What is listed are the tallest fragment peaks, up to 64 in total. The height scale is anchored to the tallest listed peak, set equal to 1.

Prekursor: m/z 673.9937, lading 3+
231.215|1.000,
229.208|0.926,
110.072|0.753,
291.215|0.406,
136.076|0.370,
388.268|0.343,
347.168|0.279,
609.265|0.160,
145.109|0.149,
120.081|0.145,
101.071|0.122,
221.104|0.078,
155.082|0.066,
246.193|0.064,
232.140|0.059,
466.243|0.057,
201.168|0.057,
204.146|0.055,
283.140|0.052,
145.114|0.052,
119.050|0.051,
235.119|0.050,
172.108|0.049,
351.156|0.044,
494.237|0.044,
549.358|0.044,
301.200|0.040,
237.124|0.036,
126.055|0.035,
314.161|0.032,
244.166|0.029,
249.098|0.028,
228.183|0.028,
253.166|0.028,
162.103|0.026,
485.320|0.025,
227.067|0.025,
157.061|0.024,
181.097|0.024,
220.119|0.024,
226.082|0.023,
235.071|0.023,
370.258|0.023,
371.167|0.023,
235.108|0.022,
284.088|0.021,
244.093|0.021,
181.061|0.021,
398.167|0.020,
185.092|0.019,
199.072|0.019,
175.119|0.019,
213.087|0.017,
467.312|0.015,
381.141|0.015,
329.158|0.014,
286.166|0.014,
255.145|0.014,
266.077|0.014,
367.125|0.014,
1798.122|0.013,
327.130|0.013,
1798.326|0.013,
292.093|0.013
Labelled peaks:
291.215,y1 +K[iTRAQ4plex]
388.268,y2 +P
485.320,y3 +P
232.140,b1 +[iTRAQ4plex]-S
347.168,b2 +D
494.237,b3 +F
609.265,b4 +D
370.258,y2-H2O
467.312,y3-H2O
329.158,b2-H2O
204.146,a1
466.243,a3
155.082,internal PG
185.092,internal DP-CO
213.087,internal DP
235.119,internal HP
244.093,internal QD
283.140,internal PGQ
398.167,internal DPGQ
101.071,Imm-Q
110.072,Imm-H
120.081,Imm-F
136.076,Imm-Y
145.109,tag ion
Interpretation: [iTRAQ4plex]-SDFDPGQDTYQHPPK[iTRAQ4plex] - firm, 99%
Monoisotopic mass: 2018.9578 Da; Mass error: +0.7 ppm; Intensity explained: 52%; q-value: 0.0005; From protein: Aconitate hydratase, mitochondrial (Aco2, Q99KI0); Location: 535-549; Organism: Mus musculus; Stretches of unproven order: P5-H12

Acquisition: The sample material stems from Mus musculus. Sample conditions: strain: 129S1 background; material: striatal synaptosomes; itraq channels: wild type and Igf2 enhancer knockout striatum pools. Proteolysis: trypsin. The data come from Q Exactive.